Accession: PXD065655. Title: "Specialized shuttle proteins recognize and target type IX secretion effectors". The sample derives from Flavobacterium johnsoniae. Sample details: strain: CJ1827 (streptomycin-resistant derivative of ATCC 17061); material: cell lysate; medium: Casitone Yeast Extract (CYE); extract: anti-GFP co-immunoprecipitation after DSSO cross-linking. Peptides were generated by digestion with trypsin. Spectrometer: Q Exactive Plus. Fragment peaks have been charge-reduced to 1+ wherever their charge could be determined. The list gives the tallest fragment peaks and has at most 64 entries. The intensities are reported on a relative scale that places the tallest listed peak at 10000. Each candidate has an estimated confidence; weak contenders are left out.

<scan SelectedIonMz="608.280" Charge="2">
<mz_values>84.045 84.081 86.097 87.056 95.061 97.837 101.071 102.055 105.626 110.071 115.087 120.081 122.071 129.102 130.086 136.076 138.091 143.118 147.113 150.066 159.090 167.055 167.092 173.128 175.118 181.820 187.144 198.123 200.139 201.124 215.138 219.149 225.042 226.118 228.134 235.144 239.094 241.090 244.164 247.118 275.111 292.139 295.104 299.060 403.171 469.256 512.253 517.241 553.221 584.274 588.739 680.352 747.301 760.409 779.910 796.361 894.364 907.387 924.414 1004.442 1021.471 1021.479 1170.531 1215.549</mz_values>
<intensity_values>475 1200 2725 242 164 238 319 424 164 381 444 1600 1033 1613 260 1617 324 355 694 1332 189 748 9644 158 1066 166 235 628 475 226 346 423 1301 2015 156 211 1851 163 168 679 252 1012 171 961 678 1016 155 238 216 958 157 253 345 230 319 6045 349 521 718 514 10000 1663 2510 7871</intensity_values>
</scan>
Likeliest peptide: H(+57.02)PQPDDFFR
ID confidence: low
Other candidates: (+57.02)-HPQPDDFFR (very low)
Positional isomers that this scan does not fully resolve.
Fragment assignments for the first candidate:
- 84.045: immonium Q-NH3
- 101.071: immonium Q
- 110.071: immonium H
- 120.081: immonium F
- 167.092: a1
- 175.118: y1
- 198.123: internal PQ-CO
- 226.118: internal PQ
- 292.139: b2
- 403.171: b3-NH3
- 469.256: y3
- 517.241: b4
- 553.221: internal PQPDD
- 584.274: y4
- 747.301: b6
- 796.361: y6
- 894.364: b7
- 907.387: y7-NH3
- 924.414: y7
- 1004.442: y8-NH3
- 1021.471: y8
- 1215.549: prec